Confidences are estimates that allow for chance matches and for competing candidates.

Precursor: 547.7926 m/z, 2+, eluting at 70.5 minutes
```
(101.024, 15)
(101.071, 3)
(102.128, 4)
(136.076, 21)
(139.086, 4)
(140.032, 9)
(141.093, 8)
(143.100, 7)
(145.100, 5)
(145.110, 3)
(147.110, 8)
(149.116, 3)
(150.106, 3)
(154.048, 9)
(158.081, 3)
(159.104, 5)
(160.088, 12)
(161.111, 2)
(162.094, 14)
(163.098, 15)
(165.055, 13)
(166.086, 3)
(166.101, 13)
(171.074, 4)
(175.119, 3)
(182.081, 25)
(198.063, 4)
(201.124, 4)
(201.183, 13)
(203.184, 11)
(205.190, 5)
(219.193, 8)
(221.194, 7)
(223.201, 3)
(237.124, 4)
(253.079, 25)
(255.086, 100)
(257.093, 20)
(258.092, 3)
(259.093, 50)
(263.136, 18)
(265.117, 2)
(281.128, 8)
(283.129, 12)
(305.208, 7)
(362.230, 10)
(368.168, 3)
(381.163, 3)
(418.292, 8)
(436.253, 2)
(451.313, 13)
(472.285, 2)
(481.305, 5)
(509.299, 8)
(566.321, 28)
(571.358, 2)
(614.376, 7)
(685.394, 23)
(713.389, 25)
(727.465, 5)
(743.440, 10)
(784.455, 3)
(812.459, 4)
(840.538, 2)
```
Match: [iTRAQ8plex]-GFGFVTY [98%]
Formula: C47[13C]7H75N10[15N]O13
Calculated monoisotopic mass: 1093.5751 Da
Bond coverage: 6 of 6
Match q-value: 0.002
Precursor neutral mass: 1093.571 Da
Fragment assignments:
| m/z | ion |
|---|---|
| 182.081 | y1 |
| 283.129 | y2 |
| 362.230 | b1 |
| 509.299 | b2 |
| 566.321 | b3 |
| 713.389 | b4 |
| 812.459 | b5 |
| 265.117 | y2-H2O |
| 481.305 | a2 |
| 685.394 | a4 |
| 136.076 | imm(Y) |

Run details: Organism of origin: Homo sapiens. Experimental condition: material: uterosacral ligament connective tissue. The digest was prepared with trypsin. Run on Q Exactive.